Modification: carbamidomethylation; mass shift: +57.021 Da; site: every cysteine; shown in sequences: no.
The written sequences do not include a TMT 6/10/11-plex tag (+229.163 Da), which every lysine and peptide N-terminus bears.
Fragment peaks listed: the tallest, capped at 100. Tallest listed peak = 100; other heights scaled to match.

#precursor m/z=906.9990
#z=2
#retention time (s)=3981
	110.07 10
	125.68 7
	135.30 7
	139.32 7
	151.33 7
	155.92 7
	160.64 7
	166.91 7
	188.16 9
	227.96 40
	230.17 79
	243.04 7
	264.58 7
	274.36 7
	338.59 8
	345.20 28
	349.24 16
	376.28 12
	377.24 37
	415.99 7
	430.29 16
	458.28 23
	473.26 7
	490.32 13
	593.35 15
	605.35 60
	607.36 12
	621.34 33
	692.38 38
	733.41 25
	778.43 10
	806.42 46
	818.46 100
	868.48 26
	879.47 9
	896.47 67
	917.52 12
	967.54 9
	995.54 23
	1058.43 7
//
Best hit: FIDQYVPNSSGK
Conf.: 0.99
Other candidates: none found
Modifications: only the fixed ones | Calculated monoisotopic mass: 1811.9823 Da | Precursor mass error: +0.6 ppm | Matched intensity: 57% | Backbone bonds with an ion: 8 of 11 | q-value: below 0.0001 | Protein's organism: Drosophila melanogaster | Neutral mass: 1811.983 Da
Ion assignments: 818.46 -> y6; 230.17 -> whole tag; 896.47 -> b5; 605.35 -> b3; 377.24 -> b1; 868.48 -> a5; 733.41 -> b4; 995.54 -> b6; 349.24 -> a1; 490.32 -> b2; 917.52 -> y7; 376.28 -> y1; 607.36 -> y4; 967.54 -> a6

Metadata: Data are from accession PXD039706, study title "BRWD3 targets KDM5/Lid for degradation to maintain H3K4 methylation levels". The sample originates from Drosophila melanogaster. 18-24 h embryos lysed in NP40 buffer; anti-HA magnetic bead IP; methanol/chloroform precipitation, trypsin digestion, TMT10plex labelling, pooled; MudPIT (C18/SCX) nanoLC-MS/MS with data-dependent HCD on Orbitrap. The sample: material: embryos; time: 18-24 h after egg laying; extract: anti-HA immunoprecipitation; mixed conditions: BRWD3-HA IP and Oregon-R control IP, 3 replicates each. Proteolysis was carried out with trypsin. Instrument used: Orbitrap Fusion. Fragmentation used: HCD.